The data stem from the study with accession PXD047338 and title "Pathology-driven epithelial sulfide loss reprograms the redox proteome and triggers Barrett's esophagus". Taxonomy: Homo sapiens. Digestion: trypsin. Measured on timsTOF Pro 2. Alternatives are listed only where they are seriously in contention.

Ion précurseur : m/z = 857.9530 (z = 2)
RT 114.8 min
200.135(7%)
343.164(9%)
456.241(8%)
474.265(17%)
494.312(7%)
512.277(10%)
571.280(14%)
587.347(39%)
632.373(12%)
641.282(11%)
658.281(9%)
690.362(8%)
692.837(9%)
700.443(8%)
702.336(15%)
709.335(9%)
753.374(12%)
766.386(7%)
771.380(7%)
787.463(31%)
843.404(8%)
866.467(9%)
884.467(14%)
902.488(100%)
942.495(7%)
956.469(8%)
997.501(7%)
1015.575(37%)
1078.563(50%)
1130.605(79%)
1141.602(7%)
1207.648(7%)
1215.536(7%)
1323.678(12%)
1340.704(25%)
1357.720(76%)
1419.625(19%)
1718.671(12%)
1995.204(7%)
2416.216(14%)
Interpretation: NNRSLDLDSIIAEVR
Conf.: secure
Formula: C71H123N23O26; Monoisotopic mass: 1713.9010 Da; Precursor error: -5.5 ppm; Bond coverage: 7 of 14; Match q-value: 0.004; Protein's organism: Homo sapiens; Neutral mass: 1713.891 Da; Peptide ends: one end was not made by the enzyme
Marked peaks: 474.265 is y4 | 587.347 is y5 | 700.443 is y6 | 787.463 is y7 | 884.467 is y8-H2O | 902.488 is y8 | 1015.575 is y9 | 1130.605 is y10